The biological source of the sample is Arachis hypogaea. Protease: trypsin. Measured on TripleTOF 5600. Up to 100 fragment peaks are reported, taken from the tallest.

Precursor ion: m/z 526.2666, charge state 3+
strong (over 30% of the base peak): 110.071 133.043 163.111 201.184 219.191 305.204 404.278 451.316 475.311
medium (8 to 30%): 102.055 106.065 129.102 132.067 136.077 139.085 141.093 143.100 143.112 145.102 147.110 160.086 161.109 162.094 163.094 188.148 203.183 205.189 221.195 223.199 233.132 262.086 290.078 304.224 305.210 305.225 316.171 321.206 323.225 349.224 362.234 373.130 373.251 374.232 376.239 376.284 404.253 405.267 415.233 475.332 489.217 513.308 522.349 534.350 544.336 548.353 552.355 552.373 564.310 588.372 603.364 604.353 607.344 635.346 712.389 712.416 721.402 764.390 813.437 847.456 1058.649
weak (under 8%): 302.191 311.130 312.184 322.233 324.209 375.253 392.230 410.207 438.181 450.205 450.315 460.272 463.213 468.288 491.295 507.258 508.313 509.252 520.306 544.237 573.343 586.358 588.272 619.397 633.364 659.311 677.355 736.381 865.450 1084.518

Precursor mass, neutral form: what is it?
1575.778 Da = 3 × (m/z − 1.00728).

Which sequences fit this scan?
[iTRAQ8plex]-VAC[Carbamidomethyl]ETC[Carbamidomethyl]TK[iTRAQ8plex]
Conf.: 99%

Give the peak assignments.
b1 404.278 | y1 451.316 | b2 475.311 | immonium C(cam) 133.043 | b3 635.346 | tag ion 305.210 | b4 764.390 | y2 552.373 | a3 607.344 | a1 376.284 | y4 813.437 | immonium E 102.055 | y3 712.389 | y2-H2O 534.350 | b5 865.450 | y6-H2O 1084.518

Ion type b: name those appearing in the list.
b1, b2, b3, b4 and b5.

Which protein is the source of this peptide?
S-adenosylmethionine synthase (Ahy_A06g028462, A0A445CR31), residues 43 to 50; number of other genes with the same peptide: 10.